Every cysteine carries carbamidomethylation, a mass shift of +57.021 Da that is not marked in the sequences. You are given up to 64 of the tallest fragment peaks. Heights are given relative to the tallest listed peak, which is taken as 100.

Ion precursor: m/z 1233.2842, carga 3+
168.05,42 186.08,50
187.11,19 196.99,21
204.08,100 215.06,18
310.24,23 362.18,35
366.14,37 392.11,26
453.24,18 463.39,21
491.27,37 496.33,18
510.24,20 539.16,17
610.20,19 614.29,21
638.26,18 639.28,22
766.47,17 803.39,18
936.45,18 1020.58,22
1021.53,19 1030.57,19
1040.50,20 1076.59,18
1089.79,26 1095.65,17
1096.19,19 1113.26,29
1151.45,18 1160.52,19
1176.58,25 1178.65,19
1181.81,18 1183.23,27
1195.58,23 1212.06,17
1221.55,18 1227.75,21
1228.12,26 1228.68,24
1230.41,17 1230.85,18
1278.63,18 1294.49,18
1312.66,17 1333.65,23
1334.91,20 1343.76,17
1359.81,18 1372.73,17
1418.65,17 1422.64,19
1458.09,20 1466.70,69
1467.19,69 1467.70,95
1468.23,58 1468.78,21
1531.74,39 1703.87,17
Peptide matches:
1. VFDEFKPLVEEPQNLIKQNCELFEQLGE[Methyl]YK (long shot)
2. VFDEFKPLVEEPQNLIKQNCE[Methyl]LFEQLGEYK (long shot)
3. VFDEFKPLVEEPQNLIKQNCELFE[Methyl]QLGEYK (long shot)
Peak assignments (top candidate): 1467.19 (y24++) | 491.27 (b4) | 362.18 (b3) | 1113.26 (y27+++) | 1183.23 (y19++) | 1176.58 (a10) | 310.24 (y2) | 1333.65 (b11) | 510.24 (y4) | 1151.45 (y28+++) | 453.24 (y3) | 638.26 (b5) | 1418.65 (y23++) | 766.47 (b6)

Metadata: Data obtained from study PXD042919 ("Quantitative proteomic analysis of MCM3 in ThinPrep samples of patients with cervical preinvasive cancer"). Taxonomy: Homo sapiens. Recorded for this sample: material: cervical cytology cells (ThinPrep liquid-based sample); method: Orbitrap Fusion, DDA. Protease used: trypsin. Fragment masses are of low resolution, good to about 0.5 m/z.